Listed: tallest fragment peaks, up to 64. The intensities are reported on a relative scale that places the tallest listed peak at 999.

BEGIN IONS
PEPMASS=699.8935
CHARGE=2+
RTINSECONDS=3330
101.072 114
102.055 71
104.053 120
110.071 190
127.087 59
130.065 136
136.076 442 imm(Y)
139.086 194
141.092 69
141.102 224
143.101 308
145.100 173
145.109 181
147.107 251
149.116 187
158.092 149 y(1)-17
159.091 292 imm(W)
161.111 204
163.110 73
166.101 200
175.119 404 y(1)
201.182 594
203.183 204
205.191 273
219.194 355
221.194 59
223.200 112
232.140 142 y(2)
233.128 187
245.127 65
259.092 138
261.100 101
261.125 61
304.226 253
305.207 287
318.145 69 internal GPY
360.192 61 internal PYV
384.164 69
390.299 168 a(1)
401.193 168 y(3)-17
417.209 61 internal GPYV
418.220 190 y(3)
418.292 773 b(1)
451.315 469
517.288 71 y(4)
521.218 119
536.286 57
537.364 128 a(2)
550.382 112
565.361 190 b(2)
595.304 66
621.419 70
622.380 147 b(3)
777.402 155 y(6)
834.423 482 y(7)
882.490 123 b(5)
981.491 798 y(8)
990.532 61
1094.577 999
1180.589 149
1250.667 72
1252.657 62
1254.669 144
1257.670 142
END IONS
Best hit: [iTRAQ8plex]-LFGPYVWGR
Match confidence: 99%
PTMs: an iTRAQ 8-plex tag on the N-terminus | Calculated mass: 1397.7763 Da | Precursor error: -2.7 ppm | Matched intensity: 38% | Backbone bonds with an ion: 7 of 8 | Measured neutral mass: 1397.772 Da | Stretches of unproven order: P4-Y5

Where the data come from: enzyme=trypsin. Analysis was carried out on Q Exactive.